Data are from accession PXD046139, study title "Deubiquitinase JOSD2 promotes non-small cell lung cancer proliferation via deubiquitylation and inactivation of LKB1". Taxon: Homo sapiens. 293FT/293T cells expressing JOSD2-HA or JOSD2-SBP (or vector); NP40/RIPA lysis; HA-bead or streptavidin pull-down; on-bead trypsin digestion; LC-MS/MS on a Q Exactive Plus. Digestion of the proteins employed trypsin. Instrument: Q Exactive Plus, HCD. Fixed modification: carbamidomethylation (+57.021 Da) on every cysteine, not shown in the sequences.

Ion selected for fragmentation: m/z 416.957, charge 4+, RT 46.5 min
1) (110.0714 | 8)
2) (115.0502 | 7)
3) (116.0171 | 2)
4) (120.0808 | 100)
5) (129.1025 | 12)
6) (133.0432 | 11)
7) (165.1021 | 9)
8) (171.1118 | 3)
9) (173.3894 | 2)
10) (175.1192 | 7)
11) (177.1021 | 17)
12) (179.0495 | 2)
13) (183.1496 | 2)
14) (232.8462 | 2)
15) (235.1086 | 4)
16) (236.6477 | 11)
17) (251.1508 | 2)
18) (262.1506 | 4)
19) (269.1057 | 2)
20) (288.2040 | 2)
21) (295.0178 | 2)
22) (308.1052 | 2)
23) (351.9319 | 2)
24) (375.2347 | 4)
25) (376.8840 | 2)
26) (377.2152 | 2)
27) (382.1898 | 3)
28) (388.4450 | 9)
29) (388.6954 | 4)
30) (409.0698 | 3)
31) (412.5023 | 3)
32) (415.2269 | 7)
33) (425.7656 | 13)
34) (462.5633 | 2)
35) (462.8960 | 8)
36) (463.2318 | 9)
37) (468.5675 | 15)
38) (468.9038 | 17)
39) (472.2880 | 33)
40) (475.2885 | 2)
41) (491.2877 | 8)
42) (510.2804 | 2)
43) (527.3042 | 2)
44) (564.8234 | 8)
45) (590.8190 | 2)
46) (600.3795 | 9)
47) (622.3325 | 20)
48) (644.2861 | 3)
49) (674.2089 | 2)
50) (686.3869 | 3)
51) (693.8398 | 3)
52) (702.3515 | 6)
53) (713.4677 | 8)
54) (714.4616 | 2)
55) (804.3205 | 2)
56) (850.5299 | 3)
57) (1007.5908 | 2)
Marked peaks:
m/z 175.1192: y1 +R
m/z 262.1506: y2 +S
m/z 375.2347: y3 +I
m/z 472.2880: y4 +P
m/z 236.6477: y4^2
m/z 600.3795: y5 +K
m/z 713.4677: y6 +L
m/z 850.5299: y7 +H
m/z 425.7656: y7^2
m/z 491.2877: y8^2 +M
m/z 564.8234: y9^2 +F
m/z 376.8840: y9^3
m/z 622.3325: y10^2 +N(deam)
m/z 415.2269: y10^3
m/z 702.3515: y11^2 +C
m/z 388.4450: y12^4 +F
m/z 115.0502: b2 +GG
m/z 693.8398: y11-NH3^2
m/z 251.1508: internal HL
m/z 269.1057: internal MH
m/z 308.1052: internal FC
m/z 382.1898: internal MHL
m/z 110.0714: immonium H
m/z 120.0808: immonium F
m/z 133.0432: immonium C(cam)
m/z 377.2152: y9^3+i
m/z 388.6954: y12^4+i
Hits:
1. GGFCN(deam)FMHLKPISR (prob. 99%)
Formula: C74H113N21O19S2
Explained intensity: 68%
Backbone bonds with an ion: 12 of 13
Taxon: Homo sapiens
Stretches of unproven order: none